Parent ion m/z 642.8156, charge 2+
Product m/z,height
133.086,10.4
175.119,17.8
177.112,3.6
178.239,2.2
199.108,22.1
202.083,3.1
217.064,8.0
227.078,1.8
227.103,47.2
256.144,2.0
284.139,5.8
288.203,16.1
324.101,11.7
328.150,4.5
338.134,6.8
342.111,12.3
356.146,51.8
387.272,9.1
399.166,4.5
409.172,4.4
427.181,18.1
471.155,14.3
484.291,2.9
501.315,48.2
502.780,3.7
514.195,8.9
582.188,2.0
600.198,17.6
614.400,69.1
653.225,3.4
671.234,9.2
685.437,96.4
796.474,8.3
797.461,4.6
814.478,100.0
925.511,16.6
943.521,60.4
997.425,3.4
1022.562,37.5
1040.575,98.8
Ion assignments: 175.119 [y1], 199.108 [internal TP], 217.064 [a2], 227.103 [internal PE], 288.203 [y2], 324.101 [b3-H2O], 328.150 [internal TPE], 338.134 [internal PEE-H2O], 342.111 [b3], 356.146 [internal PEE], 387.272 [y3], 427.181 [internal PEEA], 471.155 [b4], 484.291 [y4-NH3], 501.315 [y4], 582.188 [b5-H2O], 600.198 [b5], 614.400 [y5], 653.225 [b6-H2O], 671.234 [b6], 685.437 [y6], 796.474 [y7-H2O], 814.478 [y7], 925.511 [y8-H2O], 943.521 [y8], 997.425 [b9], 1022.562 [y9-H2O], 1040.575 [y9]
First choice: C[Pyro-carbamidomethyl]TPEEALNVLR (75%) / other (25%)

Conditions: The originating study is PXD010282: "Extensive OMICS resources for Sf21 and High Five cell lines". Species listed for the study: Spodoptera frugiperda and Trichoplusia ni. The sample: strain: High Five; material: cells; extract: tryptic peptides, high pH reversed-phase prefractionated; method: MaxQuant Andromeda peak list, HCD FTMS. Protease for the digest: trypsin. The peak lists were processed by MaxQuant, which moves fragments of known charge to their 1+ m/z.